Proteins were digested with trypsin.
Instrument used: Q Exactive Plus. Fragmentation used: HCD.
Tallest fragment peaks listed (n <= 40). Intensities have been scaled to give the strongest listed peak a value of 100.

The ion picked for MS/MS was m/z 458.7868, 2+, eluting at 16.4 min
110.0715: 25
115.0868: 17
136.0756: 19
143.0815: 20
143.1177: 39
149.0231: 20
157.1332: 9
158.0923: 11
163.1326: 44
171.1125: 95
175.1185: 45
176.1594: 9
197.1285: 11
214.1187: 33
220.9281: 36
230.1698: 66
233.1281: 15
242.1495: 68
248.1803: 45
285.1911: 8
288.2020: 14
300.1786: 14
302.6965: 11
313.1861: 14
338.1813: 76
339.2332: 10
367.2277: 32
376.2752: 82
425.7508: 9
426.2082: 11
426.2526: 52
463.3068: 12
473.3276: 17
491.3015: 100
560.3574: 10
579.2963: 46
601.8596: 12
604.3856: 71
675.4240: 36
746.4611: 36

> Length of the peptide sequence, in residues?
The peptide is 7 residues long.

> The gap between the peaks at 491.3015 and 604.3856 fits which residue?
The two peaks differ by 113.0841; this matches leucine or isoleucine (L/I), residue mass 113.0841.

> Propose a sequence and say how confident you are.
VAAALDK(tmt), almost certain

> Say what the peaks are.
AA-CO internal 115.0868
AA internal 143.0815
a2 143.1177
b2 171.1125
AAA internal 214.1187
intact tag 230.1698
b3 242.1495
a4 285.1911
b4 313.1861
y1 376.2752
y2 491.3015
y3 604.3856
y4 675.4240
y5 746.4611

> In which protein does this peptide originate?
Molybdopterin molybdenumtransferase (E8L03_13745, A0ABX6NH19), residues 23 to 29 (shared; other genes: 1).

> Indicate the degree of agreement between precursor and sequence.
Error in ppm: -0.2 (calculated m/z 458.7869).

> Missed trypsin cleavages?
No missed sites.

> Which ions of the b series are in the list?
b2, b3 and b4.